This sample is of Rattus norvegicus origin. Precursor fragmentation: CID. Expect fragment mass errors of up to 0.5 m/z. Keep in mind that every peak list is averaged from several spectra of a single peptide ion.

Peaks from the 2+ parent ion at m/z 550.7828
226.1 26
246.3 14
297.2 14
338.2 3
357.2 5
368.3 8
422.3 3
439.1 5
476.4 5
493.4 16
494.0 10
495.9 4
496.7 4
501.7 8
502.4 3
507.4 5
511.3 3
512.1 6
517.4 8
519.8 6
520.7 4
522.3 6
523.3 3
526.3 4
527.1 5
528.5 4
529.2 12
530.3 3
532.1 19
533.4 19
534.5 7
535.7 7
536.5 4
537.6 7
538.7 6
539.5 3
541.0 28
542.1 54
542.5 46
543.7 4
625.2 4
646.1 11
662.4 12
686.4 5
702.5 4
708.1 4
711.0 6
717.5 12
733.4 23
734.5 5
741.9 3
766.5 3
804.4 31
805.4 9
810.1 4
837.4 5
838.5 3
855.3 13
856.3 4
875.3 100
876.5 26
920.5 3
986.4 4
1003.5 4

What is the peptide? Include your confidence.
PQAAADATEVK (99%)

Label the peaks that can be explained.
b2 226.1 | y2 246.3 | b3 297.2 | y3-H2O 357.2 | b4 368.3 | b5-NH3 422.3 | y4 476.4 | y10-H2O^2 493.4 | a6 526.3 | parent-H2O^2 542.1 | y6 662.4 | y7 733.4 | y7 M+1 734.5 | y8 804.4 | y8 M+1 805.4 | b9-H2O 837.4 | b9 855.3 | b9 M+1 856.3 | y9 875.3 | y10 1003.5

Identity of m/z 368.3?
m/z 368.3 is identified as b4, representing the first 4 residues (PQAA), charge 1+.

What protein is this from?
Brain acid soluble protein 1 (Basp1, Q05175), residues 42 to 52.